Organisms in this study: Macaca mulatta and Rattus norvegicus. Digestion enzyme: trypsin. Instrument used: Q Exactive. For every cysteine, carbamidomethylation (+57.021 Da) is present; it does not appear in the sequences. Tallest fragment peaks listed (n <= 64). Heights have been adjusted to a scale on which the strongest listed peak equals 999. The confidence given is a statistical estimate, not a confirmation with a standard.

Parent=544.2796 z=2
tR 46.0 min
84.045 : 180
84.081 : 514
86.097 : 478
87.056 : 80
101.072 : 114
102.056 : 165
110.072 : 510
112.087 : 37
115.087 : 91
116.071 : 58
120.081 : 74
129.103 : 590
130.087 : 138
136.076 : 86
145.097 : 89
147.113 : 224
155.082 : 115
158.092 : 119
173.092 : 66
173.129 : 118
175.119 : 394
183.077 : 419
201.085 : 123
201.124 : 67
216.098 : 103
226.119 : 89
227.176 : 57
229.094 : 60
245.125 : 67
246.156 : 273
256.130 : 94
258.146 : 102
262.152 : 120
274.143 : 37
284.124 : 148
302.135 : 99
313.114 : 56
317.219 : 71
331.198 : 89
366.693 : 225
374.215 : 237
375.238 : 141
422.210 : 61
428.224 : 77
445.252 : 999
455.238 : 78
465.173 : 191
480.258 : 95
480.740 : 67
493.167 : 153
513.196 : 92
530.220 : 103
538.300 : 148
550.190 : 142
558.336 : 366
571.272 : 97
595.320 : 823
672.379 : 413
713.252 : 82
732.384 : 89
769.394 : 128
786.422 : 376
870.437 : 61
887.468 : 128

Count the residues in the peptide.
Peptide length = 10 residues.

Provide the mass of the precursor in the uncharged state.
1086.545 Da, where the mass equals 2 times (m/z − 1.00728).

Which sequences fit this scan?
(ac)-SATNNIAQAR
Assignment confidence: 0.99

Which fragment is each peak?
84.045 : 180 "imm Q-NH3"
84.081 : 514 "?"
86.097 : 478 "imm L/I"
87.056 : 80 "imm N"
101.072 : 114 "imm Q"
102.056 : 165 "a1"
110.072 : 510 "?"
112.087 : 37 "imm R-NH3"
115.087 : 91 "?"
116.071 : 58 "?"
120.081 : 74 "?"
129.103 : 590 "?"
130.087 : 138 "?"
136.076 : 86 "?"
145.097 : 89 "?"
147.113 : 224 "?"
155.082 : 115 "?"
158.092 : 119 "y1-NH3"
173.092 : 66 "a2"
173.129 : 118 "?"
175.119 : 394 "y1"
183.077 : 419 "b2-H2O"
201.085 : 123 "b2"
201.124 : 67 "?"
216.098 : 103 "int(TN)"
226.119 : 89 "?"
227.176 : 57 "?"
229.094 : 60 "int(NN)"
245.125 : 67 "?"
246.156 : 273 "y2"
256.130 : 94 "?"
258.146 : 102 "?"
262.152 : 120 "?"
274.143 : 37 "a3"
284.124 : 148 "b3-H2O"
302.135 : 99 "b3"
313.114 : 56 "?"
317.219 : 71 "?"
331.198 : 89 "?"
366.693 : 225 "?"
374.215 : 237 "y3"
375.238 : 141 "?"
422.210 : 61 "?"
428.224 : 77 "y4-NH3"
445.252 : 999 "y4"
455.238 : 78 "?"
465.173 : 191 "?"
480.258 : 95 "?"
480.740 : 67 "?"
493.167 : 153 "?"
513.196 : 92 "b5-NH3"
530.220 : 103 "b5"
538.300 : 148 "?"
550.190 : 142 "?"
558.336 : 366 "y5"
571.272 : 97 "?"
595.320 : 823 "?"
672.379 : 413 "y6"
713.252 : 82 "?"
732.384 : 89 "?"
769.394 : 128 "y7-NH3"
786.422 : 376 "y7"
870.437 : 61 "y8-NH3"
887.468 : 128 "y8"